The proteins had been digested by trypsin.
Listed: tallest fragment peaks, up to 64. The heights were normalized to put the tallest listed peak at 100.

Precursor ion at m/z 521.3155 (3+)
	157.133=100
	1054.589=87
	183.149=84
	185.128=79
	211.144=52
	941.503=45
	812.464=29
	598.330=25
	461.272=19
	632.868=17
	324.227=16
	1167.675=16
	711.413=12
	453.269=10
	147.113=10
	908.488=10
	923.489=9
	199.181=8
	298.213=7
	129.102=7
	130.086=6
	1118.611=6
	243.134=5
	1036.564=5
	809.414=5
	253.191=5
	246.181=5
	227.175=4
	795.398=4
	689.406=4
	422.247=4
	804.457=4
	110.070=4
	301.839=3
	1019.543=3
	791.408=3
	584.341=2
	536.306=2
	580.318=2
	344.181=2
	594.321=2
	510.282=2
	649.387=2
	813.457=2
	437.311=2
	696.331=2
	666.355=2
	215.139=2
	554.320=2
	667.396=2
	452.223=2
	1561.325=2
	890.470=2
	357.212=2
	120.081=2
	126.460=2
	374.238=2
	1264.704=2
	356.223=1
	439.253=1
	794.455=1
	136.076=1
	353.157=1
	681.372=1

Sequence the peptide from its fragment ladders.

In neutral form, the 3+ precursor at m/z 521.3155 has a mass of 1560.925 Da.

y ions, from the C-terminus, starting at water plus a proton (19.018):
y1 147.113: +128.095 = K
y2 246.181: +99.068 = V
y3 374.238: +128.057 = Q
y4 461.272: +87.034 = S
y5 598.330: +137.058 = H
y6 711.413: +113.083 = L/I
y7 812.464: +101.051 = T
y8 941.503: +129.039 = E
y9 1054.589: +113.086 = L/I
y10 1167.675: +113.086 = L/I
From: last y ion; to: whole peptide (MH+); difference: 394.26 = a gap (residues unknown)

With a proton (1.007) as the starting point, the b ladder from the N-terminus reads:
b2 185.128: +184.121 = possibly A + L/I
b3 298.213: +113.085 = L/I

Joining the ladders at b 298.213 and y 1167.675: 97.05 = P

Together the steps give {184.121}LPLLETLHSQVK, with each open stretch written as its mass. Each L may be isoleucine.

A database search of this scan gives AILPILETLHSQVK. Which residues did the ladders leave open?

184.121 = AI (calculated 184.121)
Whole peptide: calculated 1560.924 Da, measured 1560.925.

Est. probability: 99%
Explained peaks:
  110.070 H immonium
  129.102 y1-18
  130.086 y1-17
  147.113 y1
  157.133 a2
  183.149 int LP-28
  185.128 b2
  199.181 int IL-28
  211.144 int LP
  215.139 int TL
  227.175 int IL
  243.134 int LE
  246.181 y2
  298.213 b3
  324.227 int ILP
  344.181 int LET
  353.157 int HSQ
  357.212 y3-17
  374.238 y3
  422.247 y11^3
  437.311 int ILPI
  452.223 int HSQV
  453.269 int PILE
  461.272 y4
  554.320 int PILET
  580.318 y5-18
  584.341 y10^2
  598.330 y5
  632.868 y11^2
  689.406 y12^2
  711.413 y6
  794.455 y7-18
  812.464 y7
  923.489 y8-18
  941.503 y8
  1054.589 y9
  1167.675 y10